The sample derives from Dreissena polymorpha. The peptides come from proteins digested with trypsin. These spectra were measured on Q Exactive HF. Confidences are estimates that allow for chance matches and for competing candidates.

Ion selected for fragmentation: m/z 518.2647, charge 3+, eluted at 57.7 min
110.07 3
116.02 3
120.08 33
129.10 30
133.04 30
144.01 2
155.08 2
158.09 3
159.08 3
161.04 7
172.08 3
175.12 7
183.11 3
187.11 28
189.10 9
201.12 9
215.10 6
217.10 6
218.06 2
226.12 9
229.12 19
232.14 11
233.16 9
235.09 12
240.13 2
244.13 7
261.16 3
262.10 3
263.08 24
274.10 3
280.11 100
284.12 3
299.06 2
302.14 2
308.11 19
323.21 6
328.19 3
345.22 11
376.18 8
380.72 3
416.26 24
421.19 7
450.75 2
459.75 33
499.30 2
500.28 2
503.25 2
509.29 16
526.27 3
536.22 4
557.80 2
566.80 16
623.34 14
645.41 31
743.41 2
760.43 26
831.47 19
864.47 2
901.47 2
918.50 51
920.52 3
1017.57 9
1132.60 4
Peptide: C[Carbamidomethyl]FLDVSADKTALGR
Chance of being right: 0.99
Could also be: n/a
Mods: carbamidomethylation on C1
Elemental formula: C66H109N19O22S
Precursor error: +0.5 ppm
Cleavages seen: 11 of 13
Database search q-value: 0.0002
Organism: Dreissena polymorpha
Observed mass: 1551.772 Da
Interpreted peaks: a2 (280.11) | y9 (918.50) | y9++ (459.75) | imm. F (120.08) | y6 (645.41) | a1 (133.04) | internal VS (187.11) | y7 (760.43) | y4 (416.26) | y8 (831.47) | internal LD (229.12) | b2 (308.11) | y10++ (509.29) | y11++ (566.80) | y12++ (623.34) | y3 (345.22) | y2 (232.14) | internal FL-CO (233.16) | internal LD-CO (201.12) | y10 (1017.57) | internal FLD (376.18) | internal DK (244.13) | y1 (175.12) | b3 (421.19) | internal DV (215.10) | y6++ (323.21) | y11 (1132.60) | b4 (536.22) | internal SA (159.08) | y7++ (380.72) | internal DVS-H2O (284.12) | internal FL (261.16) | y1-NH3 (158.09) | internal SAD (274.10) | y9-NH3 (901.47) | y5-H2O (499.30) | internal DVS (302.14) | y5-NH3 (500.28) | y9-H2O++ (450.75) | y7-NH3 (743.41) | y11-H2O++ (557.80)